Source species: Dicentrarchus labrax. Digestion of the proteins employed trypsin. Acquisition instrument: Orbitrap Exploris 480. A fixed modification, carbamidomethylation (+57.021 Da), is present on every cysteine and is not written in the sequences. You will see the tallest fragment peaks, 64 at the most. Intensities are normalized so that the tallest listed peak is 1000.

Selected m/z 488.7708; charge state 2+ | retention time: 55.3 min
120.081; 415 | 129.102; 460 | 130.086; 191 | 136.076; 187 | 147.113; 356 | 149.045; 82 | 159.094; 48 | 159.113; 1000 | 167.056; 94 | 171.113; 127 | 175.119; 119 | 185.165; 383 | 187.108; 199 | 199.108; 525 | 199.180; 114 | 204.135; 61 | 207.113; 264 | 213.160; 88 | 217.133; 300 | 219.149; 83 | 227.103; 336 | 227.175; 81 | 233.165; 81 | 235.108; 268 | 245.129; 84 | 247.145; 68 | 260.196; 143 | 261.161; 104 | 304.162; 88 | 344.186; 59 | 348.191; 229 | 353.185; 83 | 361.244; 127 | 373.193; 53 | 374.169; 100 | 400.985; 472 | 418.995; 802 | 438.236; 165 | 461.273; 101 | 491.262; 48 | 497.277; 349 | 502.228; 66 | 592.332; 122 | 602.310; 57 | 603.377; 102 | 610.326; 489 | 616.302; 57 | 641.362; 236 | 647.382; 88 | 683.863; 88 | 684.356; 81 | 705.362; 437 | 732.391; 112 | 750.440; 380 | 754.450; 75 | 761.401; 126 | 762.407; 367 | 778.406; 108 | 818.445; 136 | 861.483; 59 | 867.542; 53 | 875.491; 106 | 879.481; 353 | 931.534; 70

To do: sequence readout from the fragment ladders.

Precursor m/z 488.7708, charge 2+, neutral mass 975.527 Da.

y series, reading in from the C-terminus, initial value water plus a proton (19.018):
y1 147.113: +128.095 = K
y2 260.196: +113.083 = L/I
y3 361.244: +101.048 = T
y5 603.377: +242.133 = a gap (could be E + L/I, or K + N, in either order)
y6 750.440: +147.063 = F
y7 879.481: +129.041 = E
Subtracting the last y ion from MH+: 97.05 = P

b-ion ladder, read starting at the N-terminus, from a single proton (1.007):
b2 227.103: +226.096 = a gap (could be E + P, in either order)
b3 374.169: +147.066 = F
b5 616.302: +242.133 = a gap (could be E + L/I, or K + N, in either order)
Taking water and the last b ion from MH+ leaves 342.22 = an unassigned stretch

Result: PEF(242.133 Da)TLK, incomplete where a mass is shown. Any L could be I.

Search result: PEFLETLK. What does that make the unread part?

The gap of 242.133 is LE, calculated 242.127.
The peptide's calculated mass is 975.528 Da.

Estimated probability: 0.99
Peak labels: {"120.081": "imm F", "129.102": "y1-18", "130.086": "y1-17", "147.113": "y1", "199.108": "a2", "227.103": "b2", "260.196": "y2", "361.244": "y3", "374.169": "b3", "603.377": "y5", "616.302": "b5", "750.440": "y6", "861.483": "y7-18", "879.481": "y7"}